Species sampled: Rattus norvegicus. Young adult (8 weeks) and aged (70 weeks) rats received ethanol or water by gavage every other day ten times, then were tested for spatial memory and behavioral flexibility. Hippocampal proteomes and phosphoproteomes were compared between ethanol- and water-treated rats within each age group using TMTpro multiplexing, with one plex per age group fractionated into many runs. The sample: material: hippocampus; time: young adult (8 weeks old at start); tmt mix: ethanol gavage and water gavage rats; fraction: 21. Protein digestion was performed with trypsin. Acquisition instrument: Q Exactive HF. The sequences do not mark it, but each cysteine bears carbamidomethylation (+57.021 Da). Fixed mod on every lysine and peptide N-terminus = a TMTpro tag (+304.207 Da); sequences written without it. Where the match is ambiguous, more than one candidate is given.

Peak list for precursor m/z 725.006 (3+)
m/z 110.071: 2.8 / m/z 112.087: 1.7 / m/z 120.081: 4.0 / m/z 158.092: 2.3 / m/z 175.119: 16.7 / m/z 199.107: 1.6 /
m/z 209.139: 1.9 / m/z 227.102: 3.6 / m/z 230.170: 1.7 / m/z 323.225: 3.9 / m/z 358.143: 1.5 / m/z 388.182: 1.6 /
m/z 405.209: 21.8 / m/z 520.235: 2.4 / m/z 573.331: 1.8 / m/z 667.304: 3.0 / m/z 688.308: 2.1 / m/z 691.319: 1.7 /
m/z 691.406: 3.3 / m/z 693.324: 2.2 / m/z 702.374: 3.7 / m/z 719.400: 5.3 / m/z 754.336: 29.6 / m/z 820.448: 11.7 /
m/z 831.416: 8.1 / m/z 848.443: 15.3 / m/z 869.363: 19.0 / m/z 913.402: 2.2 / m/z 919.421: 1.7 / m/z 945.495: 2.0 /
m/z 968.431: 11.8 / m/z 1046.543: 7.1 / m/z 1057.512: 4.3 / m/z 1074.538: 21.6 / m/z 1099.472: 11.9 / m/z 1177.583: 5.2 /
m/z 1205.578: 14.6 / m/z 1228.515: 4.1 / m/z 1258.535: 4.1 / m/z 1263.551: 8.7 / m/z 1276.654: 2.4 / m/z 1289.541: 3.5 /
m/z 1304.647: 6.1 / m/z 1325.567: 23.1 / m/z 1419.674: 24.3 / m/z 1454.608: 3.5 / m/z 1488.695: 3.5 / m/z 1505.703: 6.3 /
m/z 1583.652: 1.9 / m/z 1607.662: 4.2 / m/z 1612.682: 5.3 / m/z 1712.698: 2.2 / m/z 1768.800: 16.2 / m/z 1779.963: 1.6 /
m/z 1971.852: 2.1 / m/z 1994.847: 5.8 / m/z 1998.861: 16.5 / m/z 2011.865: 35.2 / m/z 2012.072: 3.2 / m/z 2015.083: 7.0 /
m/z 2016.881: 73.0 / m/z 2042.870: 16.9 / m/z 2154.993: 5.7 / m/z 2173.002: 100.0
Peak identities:
175.119  y1
405.209  y3
520.235  y4
667.304  y5
754.336  y6
869.363  y7
968.431  y8
1099.472  y9
1228.515  y10
1325.567  y11
1454.608  y12
1583.652  y13
1712.698  y14
719.400  b3
848.443  b4
945.495  b5
1074.538  b6
1205.578  b7
1304.647  b8
1419.674  b9
1768.800  b12
158.092  y1-NH3
388.182  y3-NH3
573.331  b2-NH3
702.374  b3-NH3
831.416  b4-NH3
1057.512  b6-NH3
1488.695  b10-H2O
691.406  a3
820.448  a4
1046.543  a6
1177.583  a7
1276.654  a8
2173.002  precursor
199.107  internal-EP-CO
227.102  internal-EP
358.143  internal-PEM
112.087  R-NH3 immonium
120.081  F immonium
Assignment: REEEPEMVDSFDTER - confident
Chemical formula: C84[13C]7H142N22[15N]2O35S | Calculated monoisotopic mass: 2171.9966 Da | Intensity explained: 66% | Bonds covered: 13 of 14 | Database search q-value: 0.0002 | Source protein: Mitochondrial ribosomal protein L55 (Predicted), isoform CRA_a (Mrpl55, A6HEY4) | Location: 110-124 | Measured neutral mass: 2171.996 Da | Order not fixed by the main ion series: T13-E14